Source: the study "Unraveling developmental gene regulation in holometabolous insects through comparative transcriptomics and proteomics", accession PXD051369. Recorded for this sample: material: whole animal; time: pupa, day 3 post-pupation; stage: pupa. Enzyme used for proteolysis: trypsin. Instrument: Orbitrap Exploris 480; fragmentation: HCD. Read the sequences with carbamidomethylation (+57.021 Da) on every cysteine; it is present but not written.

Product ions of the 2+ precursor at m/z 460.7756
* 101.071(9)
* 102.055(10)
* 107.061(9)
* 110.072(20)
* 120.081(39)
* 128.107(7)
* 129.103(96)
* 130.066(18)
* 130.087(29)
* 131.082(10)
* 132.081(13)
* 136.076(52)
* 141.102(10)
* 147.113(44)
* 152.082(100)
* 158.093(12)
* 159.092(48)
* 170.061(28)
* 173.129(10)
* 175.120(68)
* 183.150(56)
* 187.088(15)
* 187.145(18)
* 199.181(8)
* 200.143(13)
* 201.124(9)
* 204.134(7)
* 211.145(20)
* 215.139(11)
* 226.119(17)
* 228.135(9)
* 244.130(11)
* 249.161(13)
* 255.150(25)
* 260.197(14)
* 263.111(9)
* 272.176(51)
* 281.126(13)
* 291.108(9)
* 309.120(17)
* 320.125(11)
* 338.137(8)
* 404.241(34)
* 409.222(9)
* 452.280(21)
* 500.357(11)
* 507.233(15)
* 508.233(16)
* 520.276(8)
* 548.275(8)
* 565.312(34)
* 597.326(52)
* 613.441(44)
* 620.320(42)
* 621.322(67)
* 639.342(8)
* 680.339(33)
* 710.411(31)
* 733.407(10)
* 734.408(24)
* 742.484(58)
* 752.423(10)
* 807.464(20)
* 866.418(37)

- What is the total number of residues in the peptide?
  A total of 8 residues.

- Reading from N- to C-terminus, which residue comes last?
  Lysine, i.e. K.

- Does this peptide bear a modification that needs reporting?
  Modifications to report: none.

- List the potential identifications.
  IPISSYIK, probability 99%

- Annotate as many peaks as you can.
  129.10: y1-H2O
130.09: y1-NH3
136.08: immonium Y
147.11: y1
183.15: a2
211.15: b2
260.20: y2
320.13: int(SSY-H2O)
338.14: int(SSY)
548.28: int(PISSY)
597.33: y5
710.41: y6
807.46: y7

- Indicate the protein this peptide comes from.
  Ku domain-containing protein (A0A8R2M6E9), residues 231 to 238.

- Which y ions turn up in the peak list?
  y1, y2, y5, y6 and y7.

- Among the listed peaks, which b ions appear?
  b2.